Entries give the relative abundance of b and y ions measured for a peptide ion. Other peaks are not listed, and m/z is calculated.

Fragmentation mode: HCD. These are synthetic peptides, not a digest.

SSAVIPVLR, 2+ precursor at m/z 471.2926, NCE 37
175.071	10	b2
175.119	20	y1
242.666	7	y4++
246.108	26	b3
288.203	4	y2
299.208	1	y5++
345.177	10	b4
387.271	3	y3
458.261	1	b5
484.324	100	y4
597.408	50	y5
696.477	32	y6
767.514	25	y7
854.546	2	y8

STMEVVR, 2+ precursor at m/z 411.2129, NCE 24
175.119	6	y1
189.087	30	b2
274.187	7	y2
317.173	16	y5++
320.127	1	b3
367.697	4	y6++
373.256	22	y3
449.170	2	b4
502.298	56	y4
548.238	1	b5
633.339	100	y5
734.387	4	y6

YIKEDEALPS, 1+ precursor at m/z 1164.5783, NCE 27
203.103	1	y2
277.155	2	b2
405.250	1	b3
534.292	6	b4
649.319	7	b5
778.362	8	b6
849.399	25	b7
888.431	4	y8
962.483	100	b8
1059.536	4	b9

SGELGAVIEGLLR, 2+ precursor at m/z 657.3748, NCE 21
145.061	7	b2
175.119	9	y1
274.103	64	b3
288.203	14	y2
387.187	46	b4
401.287	5	y3
435.774	1	y8++
444.209	19	b5
458.309	38	y4
464.285	1	y9++
515.246	49	b6
520.827	19	y10++
585.348	7	y11++
587.351	45	y5
613.859	1	y12++
614.314	53	b7
700.435	96	y6
727.398	19	b8
799.504	71	y7
856.441	17	b9
870.541	33	y8
913.463	4	b10
927.562	100	y9
1026.547	6	b11
1040.646	21	y10
1139.631	3	b12
1169.689	1	y11

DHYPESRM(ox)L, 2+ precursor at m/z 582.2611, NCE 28
253.093	85	b2
279.137	1	y2
374.687	1	y6++
416.156	63	b3
435.238	1	y3
443.196	1	b7++
456.218	3	y7++
516.714	2	b8++
522.270	6	y4
524.748	7	y8++
642.252	1	b5
651.313	3	y5
748.366	100	y6
885.385	1	b7
911.429	38	y7

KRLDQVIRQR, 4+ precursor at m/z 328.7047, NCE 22
175.119	8	y1
257.161	11	b4++
286.685	46	y4++
336.219	71	y5++
370.724	6	b6++
395.239	100	y9+++
400.248	98	y6++
457.762	25	y7++
514.304	35	y8++

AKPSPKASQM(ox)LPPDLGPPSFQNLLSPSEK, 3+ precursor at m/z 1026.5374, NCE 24
147.113	1	y1
200.139	11	b2
384.224	1	b4
460.240	22	y4
521.771	2	b10++
547.272	21	y5
578.313	14	b11++
609.372	1	b6
626.840	13	b12++
660.356	5	y6
722.378	71	y13++
732.879	17	b14++
750.888	15	y14++
773.440	2	y7
789.421	25	b15++
807.430	4	y15++
817.932	32	b16++
866.459	9	b17++
887.483	2	y8
913.470	4	y17++
958.501	2	b19++
961.997	100	y18++
1018.539	9	y19++
1032.035	3	b20++
1042.535	3	b10
1096.064	3	b21++
1155.619	41	b11
1209.628	3	b23++
1266.170	11	b24++
1309.686	12	b25++
1346.695	9	y12
1347.694	7	y25++
1439.736	12	y27++
1443.748	19	y13
1464.752	4	b14
1500.769	21	y14
1577.836	3	b15
1613.853	5	y15
1634.857	10	b16
1825.933	5	y17
1922.986	4	y18

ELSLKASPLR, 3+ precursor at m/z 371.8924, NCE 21
175.119	6	y1
193.132	23	y3++
236.648	3	y4++
243.134	3	b2
272.166	1	y5++
288.203	9	y2
330.166	1	b3
336.214	22	y6++
385.256	73	y3
392.756	10	y7++
436.272	100	y8++
472.288	14	y4
492.814	6	y9++
543.325	17	y5
671.420	5	y6

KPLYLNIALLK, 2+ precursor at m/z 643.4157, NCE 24
147.113	42	y1
226.155	27	b2
260.197	30	y2
339.239	12	b3
373.281	11	y3
444.318	4	y4
457.279	5	b8++
502.302	9	b4
513.821	8	b9++
579.368	100	y10++
671.445	6	y6
784.529	10	y7
947.592	17	y8
1026.635	21	b9
1060.677	17	y9
1139.719	14	b10
1157.729	32	y10